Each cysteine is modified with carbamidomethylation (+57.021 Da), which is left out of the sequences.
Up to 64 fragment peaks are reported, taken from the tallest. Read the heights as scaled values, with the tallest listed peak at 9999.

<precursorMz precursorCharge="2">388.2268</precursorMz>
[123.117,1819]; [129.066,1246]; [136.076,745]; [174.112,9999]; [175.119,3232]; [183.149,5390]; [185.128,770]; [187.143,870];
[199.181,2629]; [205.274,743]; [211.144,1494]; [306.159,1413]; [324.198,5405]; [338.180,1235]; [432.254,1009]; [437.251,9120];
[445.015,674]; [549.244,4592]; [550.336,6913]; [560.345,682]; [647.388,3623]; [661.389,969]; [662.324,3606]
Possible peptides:
1. GAPIVYR (prob. 0.99)
Monoisotopic mass: 774.4388 Da
Mass error: +0.3 ppm
Matched intensity: 56%
Backbone bonds with an ion: 5 of 6
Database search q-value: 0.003
Specificity: one end was not made by the enzyme
Stretches of unproven order: G1-A2
Assignments:
m/z 129.066: b2+
m/z 136.076: imm. Y
m/z 175.119: y1+
m/z 183.149: internal-PI-CO
m/z 211.144: internal-PI
m/z 324.198: y5++
m/z 338.180: y2+
m/z 437.251: y3+
m/z 550.336: y4+
m/z 647.388: y5+

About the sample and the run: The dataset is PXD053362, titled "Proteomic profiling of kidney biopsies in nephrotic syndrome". organism=Homo sapiens. Experimental condition: material: laser-microdissected kidney biopsy tissue (FFPE); clinical group: idiopathic nephrotic syndrome. The proteins were cleaved with trypsin. Peptides were fragmented with HCD and the spectra were recorded on Orbitrap Exploris 480.